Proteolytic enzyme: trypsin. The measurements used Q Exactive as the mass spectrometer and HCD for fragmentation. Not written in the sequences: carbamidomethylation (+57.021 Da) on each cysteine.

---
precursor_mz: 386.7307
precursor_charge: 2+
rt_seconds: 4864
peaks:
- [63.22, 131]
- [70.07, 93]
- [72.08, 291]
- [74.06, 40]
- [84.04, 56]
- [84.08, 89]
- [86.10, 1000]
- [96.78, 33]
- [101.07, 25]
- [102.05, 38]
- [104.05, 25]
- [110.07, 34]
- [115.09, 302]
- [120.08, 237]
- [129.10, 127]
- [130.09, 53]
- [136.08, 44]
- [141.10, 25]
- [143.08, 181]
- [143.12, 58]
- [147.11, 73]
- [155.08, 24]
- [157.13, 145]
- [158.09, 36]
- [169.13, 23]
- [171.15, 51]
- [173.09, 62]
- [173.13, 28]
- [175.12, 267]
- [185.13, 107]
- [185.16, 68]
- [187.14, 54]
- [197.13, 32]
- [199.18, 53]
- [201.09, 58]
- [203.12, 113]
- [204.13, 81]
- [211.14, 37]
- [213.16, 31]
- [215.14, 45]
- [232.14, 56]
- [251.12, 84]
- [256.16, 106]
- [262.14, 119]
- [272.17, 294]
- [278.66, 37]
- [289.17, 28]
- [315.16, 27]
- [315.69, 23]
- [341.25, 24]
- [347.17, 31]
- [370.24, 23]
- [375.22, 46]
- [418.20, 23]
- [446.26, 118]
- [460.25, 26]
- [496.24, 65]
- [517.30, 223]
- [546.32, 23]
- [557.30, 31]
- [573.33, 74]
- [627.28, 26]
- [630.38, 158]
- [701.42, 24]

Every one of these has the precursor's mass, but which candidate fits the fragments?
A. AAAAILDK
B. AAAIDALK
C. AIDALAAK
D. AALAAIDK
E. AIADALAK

D: AALAAIDK.

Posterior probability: 0.99
Annotation:
- imm. K-NH3, 84.08
- imm. L/I, 86.10
- a2, 115.09
- y1-H2O, 129.10
- y1-NH3, 130.09
- b2, 143.08
- y1, 147.11
- int. AL-CO, 157.13
- int. AL, 185.13
- b3, 256.16
- y2, 262.14
- y6++, 315.69
- y3, 375.22
- y4, 446.26
- y5, 517.30
- y6, 630.38
- y7, 701.42